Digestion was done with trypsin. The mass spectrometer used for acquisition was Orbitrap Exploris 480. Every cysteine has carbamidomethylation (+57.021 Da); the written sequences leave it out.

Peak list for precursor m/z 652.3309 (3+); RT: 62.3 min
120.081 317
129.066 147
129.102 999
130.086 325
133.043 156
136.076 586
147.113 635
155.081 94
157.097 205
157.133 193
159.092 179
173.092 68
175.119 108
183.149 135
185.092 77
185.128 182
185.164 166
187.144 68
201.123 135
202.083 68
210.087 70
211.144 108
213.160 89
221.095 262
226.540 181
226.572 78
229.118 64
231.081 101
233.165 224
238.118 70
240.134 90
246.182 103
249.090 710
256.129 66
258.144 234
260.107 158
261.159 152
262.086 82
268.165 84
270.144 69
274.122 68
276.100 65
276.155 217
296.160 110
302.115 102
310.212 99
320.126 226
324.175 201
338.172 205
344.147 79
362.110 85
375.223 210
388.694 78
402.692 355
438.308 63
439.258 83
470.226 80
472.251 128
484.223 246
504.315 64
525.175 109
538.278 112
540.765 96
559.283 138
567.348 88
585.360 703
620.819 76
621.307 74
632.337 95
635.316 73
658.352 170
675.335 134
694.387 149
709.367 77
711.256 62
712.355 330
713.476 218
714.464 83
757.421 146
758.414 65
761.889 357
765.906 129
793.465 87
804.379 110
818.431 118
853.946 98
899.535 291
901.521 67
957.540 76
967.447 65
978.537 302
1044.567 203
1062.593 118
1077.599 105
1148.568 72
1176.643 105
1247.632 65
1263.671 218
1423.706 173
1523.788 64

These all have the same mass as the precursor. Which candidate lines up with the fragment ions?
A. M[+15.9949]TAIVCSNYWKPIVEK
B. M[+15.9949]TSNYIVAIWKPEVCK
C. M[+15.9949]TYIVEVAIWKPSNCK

The answer is A.

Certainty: 99%
Annotation: 147.11 -> y1 | 276.16 -> y2 | 375.22 -> y3 | 585.36 -> y5 | 899.54 -> y7 | 1062.59 -> y8 | 1176.64 -> y9 | 1263.67 -> y10 | 632.34 -> y10(2+) | 1423.71 -> y11 | 712.36 -> y11(2+) | 761.89 -> y12(2+) | 818.43 -> y13(2+) | 853.95 -> y14(2+) | 249.09 -> b2 | 320.13 -> b3 | 129.10 -> y1-18 | 130.09 -> y1-17 | 258.14 -> y2-18 | 567.35 -> y5-18 | 185.09 -> b2-64 | 231.08 -> b2-18 | 256.13 -> b3-64 | 302.12 -> b3-18 | 221.10 -> a2 | 155.08 -> int(TA-18) | 157.13 -> int(AI-28) | 173.09 -> int(TA) | 183.15 -> int(PI-28) | 185.13 -> int(AI) | 185.16 -> int(IV-28) | 201.12 -> int(VE-28) | 202.08 -> int(SN) | 211.14 -> int(PI) | 213.16 -> int(IV) | 229.12 -> int(VE) | 260.11 -> int(VC) | 310.21 -> int(PIV) | 362.11 -> int(CSN) | 438.31 -> int(KPIV) | 439.26 -> int(PIVE) | 525.18 -> int(CSNY) | 133.04 -> immonium C(cam) | 136.08 -> immonium Y | 159.09 -> immonium W